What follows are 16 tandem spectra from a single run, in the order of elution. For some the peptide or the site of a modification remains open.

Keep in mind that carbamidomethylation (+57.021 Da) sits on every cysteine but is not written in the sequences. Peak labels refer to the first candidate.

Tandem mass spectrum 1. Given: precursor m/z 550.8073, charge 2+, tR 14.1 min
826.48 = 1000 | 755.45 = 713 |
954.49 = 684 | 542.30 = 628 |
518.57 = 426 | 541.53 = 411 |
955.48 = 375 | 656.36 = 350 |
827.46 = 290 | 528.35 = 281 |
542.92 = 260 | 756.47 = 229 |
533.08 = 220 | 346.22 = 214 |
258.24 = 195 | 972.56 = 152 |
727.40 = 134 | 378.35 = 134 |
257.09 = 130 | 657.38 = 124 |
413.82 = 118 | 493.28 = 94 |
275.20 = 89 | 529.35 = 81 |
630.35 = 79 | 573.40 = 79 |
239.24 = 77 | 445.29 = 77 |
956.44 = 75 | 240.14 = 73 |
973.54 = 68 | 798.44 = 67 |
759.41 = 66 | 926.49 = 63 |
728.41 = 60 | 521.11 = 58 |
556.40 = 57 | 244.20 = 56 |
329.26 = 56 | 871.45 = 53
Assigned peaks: 275.20 y(2) +QK; 346.22 y(3) +A; 445.29 y(4) +V; 573.40 y(5) +Q; 528.35 b(4); 656.36 b(5) +Q; 755.45 b(6) +V; 378.35 b(6)^2; 826.48 b(7) +A; 413.82 b(7)^2; 954.49 b(8) +Q; 257.09 y(2)-H2O; 329.26 y(3)-NH3; 556.40 y(5)-NH3; 727.40 a(6); 258.24 a(2) or y(2)-NH3; 541.53 precursor-H2O^2; 529.35 b(4) isotope; 657.38 b(5) isotope; 756.47 b(6) isotope; 827.46 b(7) isotope; 955.48 b(8) isotope
Best candidate: RELEQVAQK
How sure: high

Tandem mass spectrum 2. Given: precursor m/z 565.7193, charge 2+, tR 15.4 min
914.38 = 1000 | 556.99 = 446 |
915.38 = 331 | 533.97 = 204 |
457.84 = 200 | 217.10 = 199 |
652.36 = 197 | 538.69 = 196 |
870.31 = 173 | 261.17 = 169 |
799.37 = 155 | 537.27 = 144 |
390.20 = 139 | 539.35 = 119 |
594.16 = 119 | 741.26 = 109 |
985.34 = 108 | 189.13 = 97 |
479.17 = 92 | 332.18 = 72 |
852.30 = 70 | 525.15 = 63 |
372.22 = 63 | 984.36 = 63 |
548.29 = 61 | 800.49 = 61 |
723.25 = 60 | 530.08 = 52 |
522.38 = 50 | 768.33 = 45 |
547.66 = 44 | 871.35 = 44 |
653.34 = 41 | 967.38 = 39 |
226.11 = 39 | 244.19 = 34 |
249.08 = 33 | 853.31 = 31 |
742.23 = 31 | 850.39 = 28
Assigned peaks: 261.17 y(2) +NK; 390.20 y(3) +E; 537.27 y(4) +F; 652.36 y(5) +D; 799.37 y(6) +M(ox); 914.38 y(7) +D; 457.84 y(7)^2; 522.38 y(8)^2 +E; 217.10 b(2) +SE; 332.18 b(3) +D; 479.17 b(4) +M(ox); 594.16 b(5) +D; 741.26 b(6) +F; 870.31 b(7) +E; 984.36 b(8) +N; 244.19 y(2)-NH3; 372.22 y(3)-H2O; 723.25 b(6)-H2O; 852.30 b(7)-H2O; 967.38 b(8)-NH3; 189.13 a(2); 556.99 precursor-H2O^2; 653.34 y(5) isotope; 742.23 b(6) isotope; 800.49 y(6) isotope; 871.35 b(7) isotope; 915.38 y(7) isotope
Best candidate: SEDM(ox)DFENK
How sure: high

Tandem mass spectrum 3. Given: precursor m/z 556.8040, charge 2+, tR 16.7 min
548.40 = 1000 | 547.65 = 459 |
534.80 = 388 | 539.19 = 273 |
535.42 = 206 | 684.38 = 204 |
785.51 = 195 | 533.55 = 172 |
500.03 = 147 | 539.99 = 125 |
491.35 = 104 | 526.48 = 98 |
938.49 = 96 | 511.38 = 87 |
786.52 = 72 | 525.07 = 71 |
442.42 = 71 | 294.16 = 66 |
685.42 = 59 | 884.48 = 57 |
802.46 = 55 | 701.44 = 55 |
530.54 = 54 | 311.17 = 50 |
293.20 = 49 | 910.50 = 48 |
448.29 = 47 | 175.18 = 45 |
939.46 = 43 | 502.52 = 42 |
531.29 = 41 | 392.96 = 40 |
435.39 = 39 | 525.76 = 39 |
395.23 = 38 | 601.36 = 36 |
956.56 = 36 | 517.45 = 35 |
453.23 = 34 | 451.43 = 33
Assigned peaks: 175.18 y(1) +R; 448.29 y(3) +CI; 701.44 y(5) +PR; 802.46 y(6) +T; 451.43 y(7)^2 +V; 500.03 y(8)^2 +P; 311.17 b(3) +NPV; 938.49 b(8); 684.38 y(5)-NH3; 785.51 y(6)-NH3; 884.48 y(7)-NH3; 293.20 b(3)-H2O; 294.16 b(3)-NH3; 395.23 b(4)-NH3; 491.35 b(5)-H2O; 910.50 a(8); 547.65 precursor-H2O^2; 685.42 y(5)-NH3 isotope; 786.52 y(6)-NH3 isotope; 939.46 b(8) isotope
Best candidate: NPVTPRCIR
How sure: high

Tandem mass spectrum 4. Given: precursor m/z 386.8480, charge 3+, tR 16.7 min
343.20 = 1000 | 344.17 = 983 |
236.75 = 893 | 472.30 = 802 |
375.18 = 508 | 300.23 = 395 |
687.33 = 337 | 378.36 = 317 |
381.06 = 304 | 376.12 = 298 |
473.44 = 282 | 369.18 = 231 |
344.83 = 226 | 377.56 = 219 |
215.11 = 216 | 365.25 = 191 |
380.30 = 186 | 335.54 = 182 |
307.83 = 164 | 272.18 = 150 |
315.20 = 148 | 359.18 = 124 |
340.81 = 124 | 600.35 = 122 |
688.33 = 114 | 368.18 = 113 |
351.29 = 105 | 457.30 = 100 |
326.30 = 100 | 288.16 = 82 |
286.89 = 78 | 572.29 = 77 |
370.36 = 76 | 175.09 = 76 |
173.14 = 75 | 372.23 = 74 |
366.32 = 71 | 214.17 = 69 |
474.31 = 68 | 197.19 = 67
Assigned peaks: 175.09 y(1) +R; 375.18 y(3) +EA; 472.30 y(4) +P; 236.75 y(4)^2; 343.20 b(2) +RW; 572.29 b(4) +ND; 286.89 b(4)^2; 687.33 b(5) +D; 315.20 a(2); 457.30 b(3) or b(7)^2; 381.06 precursor-H2O^3; 473.44 y(4) isotope; 688.33 b(5) isotope
Best candidate: RWNDDPEAR
How sure: high

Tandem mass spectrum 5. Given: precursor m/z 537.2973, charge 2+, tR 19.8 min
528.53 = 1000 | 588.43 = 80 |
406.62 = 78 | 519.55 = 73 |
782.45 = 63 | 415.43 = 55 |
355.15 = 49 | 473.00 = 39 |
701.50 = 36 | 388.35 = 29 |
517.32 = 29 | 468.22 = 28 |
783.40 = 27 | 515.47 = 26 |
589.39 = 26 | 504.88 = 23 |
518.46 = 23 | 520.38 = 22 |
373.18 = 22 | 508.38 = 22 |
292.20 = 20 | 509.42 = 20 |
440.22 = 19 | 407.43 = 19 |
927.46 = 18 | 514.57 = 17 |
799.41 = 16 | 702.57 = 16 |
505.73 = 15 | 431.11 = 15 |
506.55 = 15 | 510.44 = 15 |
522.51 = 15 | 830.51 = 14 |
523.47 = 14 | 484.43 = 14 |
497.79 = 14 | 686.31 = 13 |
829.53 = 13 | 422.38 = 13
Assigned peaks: none made
Best candidate: unknown

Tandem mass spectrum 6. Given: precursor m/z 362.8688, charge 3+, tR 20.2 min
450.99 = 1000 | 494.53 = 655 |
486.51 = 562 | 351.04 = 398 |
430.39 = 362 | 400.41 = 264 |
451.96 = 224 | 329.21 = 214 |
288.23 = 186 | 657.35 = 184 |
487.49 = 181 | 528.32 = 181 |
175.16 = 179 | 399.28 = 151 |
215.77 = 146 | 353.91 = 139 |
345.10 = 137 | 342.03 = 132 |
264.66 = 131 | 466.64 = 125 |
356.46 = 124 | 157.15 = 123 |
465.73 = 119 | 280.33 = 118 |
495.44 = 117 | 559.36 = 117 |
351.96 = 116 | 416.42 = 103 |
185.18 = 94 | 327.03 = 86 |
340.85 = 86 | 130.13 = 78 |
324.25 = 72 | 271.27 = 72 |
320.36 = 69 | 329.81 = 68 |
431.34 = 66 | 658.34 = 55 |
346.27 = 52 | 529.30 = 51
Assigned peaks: 175.16 y(1) +R; 288.23 y(2) +L; 430.39 y(4) +AA; 215.77 y(4)^2; 559.36 y(5) +E; 280.33 y(5)^2; 465.73 y(8)^2 +ELE; 399.28 b(3) +REL; 528.32 b(4) +E; 264.66 b(4)^2; 657.35 b(5) +E; 329.21 b(5)^2; 400.41 b(7)^2 +AA; 157.15 y(1)-H2O; 320.36 b(5)-H2O^2; 431.34 y(4) isotope; 529.30 b(4) isotope; 658.34 b(5) isotope
Best candidate: RELEEAALR
How sure: high

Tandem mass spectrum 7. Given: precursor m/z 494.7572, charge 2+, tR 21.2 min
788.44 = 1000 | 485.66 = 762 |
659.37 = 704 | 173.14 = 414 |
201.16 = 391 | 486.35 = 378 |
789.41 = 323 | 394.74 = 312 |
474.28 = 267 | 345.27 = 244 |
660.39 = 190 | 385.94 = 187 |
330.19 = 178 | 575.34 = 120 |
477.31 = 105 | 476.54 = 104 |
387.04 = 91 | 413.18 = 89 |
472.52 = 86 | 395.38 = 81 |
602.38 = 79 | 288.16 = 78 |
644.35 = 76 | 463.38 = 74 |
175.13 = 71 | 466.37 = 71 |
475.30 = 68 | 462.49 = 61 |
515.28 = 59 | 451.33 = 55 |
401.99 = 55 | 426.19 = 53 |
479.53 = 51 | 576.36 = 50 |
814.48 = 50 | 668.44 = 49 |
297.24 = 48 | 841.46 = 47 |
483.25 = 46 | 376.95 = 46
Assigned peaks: 175.13 y(1) +R; 288.16 y(2) +L; 345.27 y(3) +G; 474.28 y(4) +E; 602.38 y(5) +Q; 659.37 y(6) +G; 788.44 y(7) +E; 394.74 y(7)^2; 451.33 y(8)^2 +L; 201.16 b(2) +SL; 330.19 b(3) +E; 515.28 b(5) +GQ; 644.35 b(6) +E; 814.48 b(8) +GL; 385.94 y(7)-H2O^2; 173.14 a(2); 485.66 precursor-H2O^2; 475.30 y(4) isotope; 660.39 y(6) isotope; 789.41 y(7) isotope
Best candidate: SLEGQEGLR
How sure: high

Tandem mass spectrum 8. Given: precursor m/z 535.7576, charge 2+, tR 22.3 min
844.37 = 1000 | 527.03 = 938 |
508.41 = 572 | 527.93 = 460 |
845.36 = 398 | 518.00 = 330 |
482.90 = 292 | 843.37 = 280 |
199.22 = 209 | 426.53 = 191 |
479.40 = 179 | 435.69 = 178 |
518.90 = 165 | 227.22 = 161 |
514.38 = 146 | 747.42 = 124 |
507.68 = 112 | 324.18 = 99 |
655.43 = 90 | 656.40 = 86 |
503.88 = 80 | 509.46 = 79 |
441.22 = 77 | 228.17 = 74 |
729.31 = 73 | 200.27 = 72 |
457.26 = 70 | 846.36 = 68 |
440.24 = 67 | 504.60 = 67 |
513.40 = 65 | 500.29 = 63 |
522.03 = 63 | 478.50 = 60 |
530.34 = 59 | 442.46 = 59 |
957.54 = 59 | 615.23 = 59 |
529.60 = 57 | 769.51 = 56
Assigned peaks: none made
Best candidate: none found

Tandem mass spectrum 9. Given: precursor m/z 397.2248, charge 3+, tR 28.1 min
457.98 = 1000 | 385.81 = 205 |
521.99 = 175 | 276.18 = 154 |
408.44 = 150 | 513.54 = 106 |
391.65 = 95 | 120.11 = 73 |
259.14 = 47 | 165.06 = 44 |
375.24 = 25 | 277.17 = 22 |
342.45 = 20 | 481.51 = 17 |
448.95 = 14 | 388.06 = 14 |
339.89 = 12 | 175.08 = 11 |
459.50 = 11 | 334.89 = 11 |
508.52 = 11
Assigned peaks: 408.44 y(6)^2; 457.98 y(7)^2 +V; 521.99 y(8)^2 +Q; 276.18 b(2) +FQ; 375.24 b(3) +V; 259.14 b(2)-NH3; 391.65 precursor-H2O^3
Best candidate: FQVFRISHR
How sure: high

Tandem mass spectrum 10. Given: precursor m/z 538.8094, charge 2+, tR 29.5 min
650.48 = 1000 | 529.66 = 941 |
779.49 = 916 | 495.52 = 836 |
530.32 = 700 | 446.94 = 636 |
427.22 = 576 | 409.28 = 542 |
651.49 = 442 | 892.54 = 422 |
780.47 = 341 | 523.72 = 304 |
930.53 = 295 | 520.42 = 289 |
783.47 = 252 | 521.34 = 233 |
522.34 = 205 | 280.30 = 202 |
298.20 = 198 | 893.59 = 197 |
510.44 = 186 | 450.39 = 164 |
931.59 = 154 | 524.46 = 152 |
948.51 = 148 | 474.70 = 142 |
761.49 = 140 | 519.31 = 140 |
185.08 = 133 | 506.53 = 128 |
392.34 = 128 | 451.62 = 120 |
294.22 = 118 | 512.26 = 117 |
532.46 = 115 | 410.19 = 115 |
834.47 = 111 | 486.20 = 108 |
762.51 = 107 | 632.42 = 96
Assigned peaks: 294.22 y(2) +FK; 450.39 y(3) +R; 650.48 y(5) +IS; 779.49 y(6) +E; 892.54 y(7) +L; 446.94 y(7)^2; 495.52 y(8)^2 +P; 185.08 b(2) +SP; 298.20 b(3) +L; 427.22 b(4) +E; 783.47 b(7) +ISR; 392.34 b(7)^2; 930.53 b(8) +F; 519.31 y(4)-H2O; 632.42 y(5)-H2O; 761.49 y(6)-H2O; 280.30 b(3)-H2O; 409.28 b(4)-H2O; 529.66 precursor-H2O^2; 410.19 b(4)-H2O isotope; 651.49 y(5) isotope; 780.47 y(6) isotope; 893.59 y(7) isotope; 931.59 b(8) isotope
Best candidate: SPLEISRFK
How sure: high

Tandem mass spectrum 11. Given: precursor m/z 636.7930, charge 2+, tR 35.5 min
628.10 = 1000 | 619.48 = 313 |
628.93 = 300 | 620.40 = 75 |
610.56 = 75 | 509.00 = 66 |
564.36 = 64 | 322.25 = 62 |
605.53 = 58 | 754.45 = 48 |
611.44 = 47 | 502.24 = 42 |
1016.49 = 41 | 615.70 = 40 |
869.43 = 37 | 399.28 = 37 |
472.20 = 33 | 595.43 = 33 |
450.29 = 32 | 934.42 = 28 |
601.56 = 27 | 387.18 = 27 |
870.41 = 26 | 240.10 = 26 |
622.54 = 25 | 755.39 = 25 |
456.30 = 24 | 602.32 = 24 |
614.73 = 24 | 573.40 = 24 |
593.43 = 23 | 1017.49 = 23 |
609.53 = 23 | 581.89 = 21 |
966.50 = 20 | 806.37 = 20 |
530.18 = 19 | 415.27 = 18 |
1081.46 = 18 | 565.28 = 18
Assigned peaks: none made
Best candidate: no peptide assigned

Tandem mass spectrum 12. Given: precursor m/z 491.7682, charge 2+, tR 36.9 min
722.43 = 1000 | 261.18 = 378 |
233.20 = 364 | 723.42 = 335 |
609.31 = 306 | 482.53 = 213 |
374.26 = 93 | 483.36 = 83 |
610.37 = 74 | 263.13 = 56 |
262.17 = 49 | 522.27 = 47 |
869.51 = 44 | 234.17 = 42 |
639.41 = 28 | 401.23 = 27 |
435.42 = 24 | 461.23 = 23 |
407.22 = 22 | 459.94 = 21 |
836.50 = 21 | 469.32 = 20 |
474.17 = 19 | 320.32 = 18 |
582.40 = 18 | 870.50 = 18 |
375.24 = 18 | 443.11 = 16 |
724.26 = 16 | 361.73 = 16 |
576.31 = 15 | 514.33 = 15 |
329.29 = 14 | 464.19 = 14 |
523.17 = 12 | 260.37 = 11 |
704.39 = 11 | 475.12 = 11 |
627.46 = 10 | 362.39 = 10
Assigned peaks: 407.22 y(3) +M(ox)IK; 522.27 y(4) +D; 609.31 y(5) +S; 722.43 y(6) +L; 869.51 y(7) +F; 435.42 y(7)^2; 261.18 b(2) +LF; 374.26 b(3) +L; 461.23 b(4) +S; 576.31 b(5) +D; 836.50 b(7) +M(ox)I; 233.20 a(2); 482.53 precursor-H2O^2; 375.24 b(3) isotope; 523.17 y(4) isotope; 610.37 y(5) isotope; 870.50 y(7) isotope
Best candidate: LFLSDM(ox)IK
How sure: high

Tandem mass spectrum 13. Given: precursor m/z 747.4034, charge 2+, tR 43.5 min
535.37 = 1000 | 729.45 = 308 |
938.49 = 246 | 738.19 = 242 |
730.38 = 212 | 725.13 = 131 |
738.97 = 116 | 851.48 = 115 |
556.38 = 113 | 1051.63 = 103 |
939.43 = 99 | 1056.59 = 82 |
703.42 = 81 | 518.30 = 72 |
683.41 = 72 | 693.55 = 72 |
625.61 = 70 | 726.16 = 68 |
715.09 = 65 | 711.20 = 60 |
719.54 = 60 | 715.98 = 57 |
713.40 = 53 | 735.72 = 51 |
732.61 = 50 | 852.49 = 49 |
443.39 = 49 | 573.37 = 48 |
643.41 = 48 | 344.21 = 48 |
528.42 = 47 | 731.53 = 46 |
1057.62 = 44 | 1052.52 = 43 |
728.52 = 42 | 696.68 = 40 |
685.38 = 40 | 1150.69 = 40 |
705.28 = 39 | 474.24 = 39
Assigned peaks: 851.48 y(7); 938.49 y(8) +S; 1051.63 y(9) +L; 1150.69 y(10) +V; 344.21 b(3) +MIV; 443.39 b(4) +V; 556.38 b(5) +L; 643.41 b(6) +S; 528.42 a(5); 738.19 precursor-H2O^2; 852.49 y(7) isotope; 939.43 y(8) isotope; 1052.52 y(9) isotope
Best candidate: MIVVLSPDYVTEK
How sure: fairly high

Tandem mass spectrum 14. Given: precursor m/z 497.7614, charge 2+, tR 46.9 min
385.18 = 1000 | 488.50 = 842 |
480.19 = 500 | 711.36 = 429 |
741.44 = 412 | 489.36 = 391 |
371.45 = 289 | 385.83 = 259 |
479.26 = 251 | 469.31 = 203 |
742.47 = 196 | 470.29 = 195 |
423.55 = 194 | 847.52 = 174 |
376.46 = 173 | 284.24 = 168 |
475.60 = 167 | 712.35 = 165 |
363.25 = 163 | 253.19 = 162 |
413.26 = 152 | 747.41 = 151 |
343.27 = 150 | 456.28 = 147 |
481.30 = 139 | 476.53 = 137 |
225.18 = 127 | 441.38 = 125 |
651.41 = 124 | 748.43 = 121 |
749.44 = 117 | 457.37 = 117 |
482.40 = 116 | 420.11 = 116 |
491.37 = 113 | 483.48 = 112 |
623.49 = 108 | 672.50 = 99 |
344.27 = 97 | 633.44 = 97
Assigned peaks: none made
Best candidate: no peptide assigned

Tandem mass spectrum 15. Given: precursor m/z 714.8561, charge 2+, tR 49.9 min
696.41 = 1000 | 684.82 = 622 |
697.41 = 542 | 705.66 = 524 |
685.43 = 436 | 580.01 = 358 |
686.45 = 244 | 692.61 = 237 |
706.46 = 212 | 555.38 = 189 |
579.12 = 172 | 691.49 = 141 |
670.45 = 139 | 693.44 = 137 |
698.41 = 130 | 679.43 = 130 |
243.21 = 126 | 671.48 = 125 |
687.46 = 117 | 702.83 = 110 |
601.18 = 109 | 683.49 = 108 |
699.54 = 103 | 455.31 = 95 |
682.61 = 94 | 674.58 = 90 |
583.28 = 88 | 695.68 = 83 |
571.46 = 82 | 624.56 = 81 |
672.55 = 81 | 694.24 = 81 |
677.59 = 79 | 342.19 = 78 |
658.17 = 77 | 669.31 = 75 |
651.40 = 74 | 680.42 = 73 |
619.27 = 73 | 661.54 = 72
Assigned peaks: none made
Best candidate: no reliable match

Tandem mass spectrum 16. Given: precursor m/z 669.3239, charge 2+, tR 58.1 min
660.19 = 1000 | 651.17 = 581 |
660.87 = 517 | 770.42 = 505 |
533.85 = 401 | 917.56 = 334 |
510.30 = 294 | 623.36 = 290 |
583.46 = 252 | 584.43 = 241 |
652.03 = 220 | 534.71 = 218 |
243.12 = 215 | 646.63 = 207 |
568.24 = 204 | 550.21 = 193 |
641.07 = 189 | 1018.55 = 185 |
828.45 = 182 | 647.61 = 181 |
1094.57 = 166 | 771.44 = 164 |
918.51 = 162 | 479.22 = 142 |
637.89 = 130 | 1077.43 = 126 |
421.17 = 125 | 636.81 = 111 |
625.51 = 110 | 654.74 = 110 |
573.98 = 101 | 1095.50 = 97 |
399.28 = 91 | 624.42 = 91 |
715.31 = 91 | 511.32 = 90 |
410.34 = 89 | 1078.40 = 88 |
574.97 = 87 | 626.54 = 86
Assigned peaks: none made
Best candidate: unknown

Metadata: Experimental condition: run type: standard; material: synthetic tryptic peptide pool. Fragmentation by CID; spectra measured on Orbitrap Fusion ETD. Fragment tolerance: 0.5 m/z. Material: synthetic peptides.